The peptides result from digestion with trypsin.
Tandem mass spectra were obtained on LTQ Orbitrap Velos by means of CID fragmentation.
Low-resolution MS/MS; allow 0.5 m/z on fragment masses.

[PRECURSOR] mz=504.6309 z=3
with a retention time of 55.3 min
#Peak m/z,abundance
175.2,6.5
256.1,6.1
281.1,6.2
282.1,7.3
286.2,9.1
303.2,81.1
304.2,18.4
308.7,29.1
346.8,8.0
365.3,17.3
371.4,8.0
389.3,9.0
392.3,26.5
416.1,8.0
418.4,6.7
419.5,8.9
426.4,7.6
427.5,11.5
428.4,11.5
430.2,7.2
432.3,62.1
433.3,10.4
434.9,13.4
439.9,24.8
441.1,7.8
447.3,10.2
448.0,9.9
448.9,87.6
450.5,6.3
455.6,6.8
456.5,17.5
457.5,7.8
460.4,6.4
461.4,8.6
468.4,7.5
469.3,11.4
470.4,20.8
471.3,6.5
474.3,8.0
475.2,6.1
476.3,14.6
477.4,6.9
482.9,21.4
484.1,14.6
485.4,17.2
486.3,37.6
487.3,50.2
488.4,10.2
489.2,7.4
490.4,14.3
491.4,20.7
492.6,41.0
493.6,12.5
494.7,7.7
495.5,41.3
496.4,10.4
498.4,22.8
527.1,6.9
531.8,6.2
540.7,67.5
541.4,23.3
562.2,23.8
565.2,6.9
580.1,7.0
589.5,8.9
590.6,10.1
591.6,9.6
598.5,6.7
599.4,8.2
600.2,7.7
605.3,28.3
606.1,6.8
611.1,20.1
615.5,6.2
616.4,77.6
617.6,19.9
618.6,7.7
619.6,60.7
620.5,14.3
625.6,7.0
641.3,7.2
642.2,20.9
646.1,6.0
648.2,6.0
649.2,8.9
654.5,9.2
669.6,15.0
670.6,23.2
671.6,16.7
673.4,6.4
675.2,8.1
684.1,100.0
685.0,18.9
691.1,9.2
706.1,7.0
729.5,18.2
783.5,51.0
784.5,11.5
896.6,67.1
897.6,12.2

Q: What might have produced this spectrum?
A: KELVEALLIAEQR (99%)

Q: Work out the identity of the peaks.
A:
* 175.2 = y1
* 286.2 = y2-NH3
* 303.2 = y2
* 365.3 = y6 2+
* 371.4 = b3
* 392.3 = b7 2+
* 432.3 = y3
* 433.3 = y3 iso1
* 448.9 = b8 2+
* 470.4 = b4
* 471.3 = b4 iso1
* 486.3 = y4-NH3
* 540.7 = b10 2+
* 598.5 = y5-H2O
* 599.4 = b5
* 616.4 = y5
* 617.6 = y5 iso1
* 669.6 = b12 2+
* 729.5 = y6
* 783.5 = b7
* 784.5 = b7 iso1
* 896.6 = b8
* 897.6 = b8 iso1

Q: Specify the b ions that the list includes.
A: b3, b4, b5, b7, b8, b10 and b12.

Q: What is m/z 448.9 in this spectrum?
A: m/z 448.9 is labelled b8 2+, which refers to the first 8 residues (KELVEALL), charge 2+.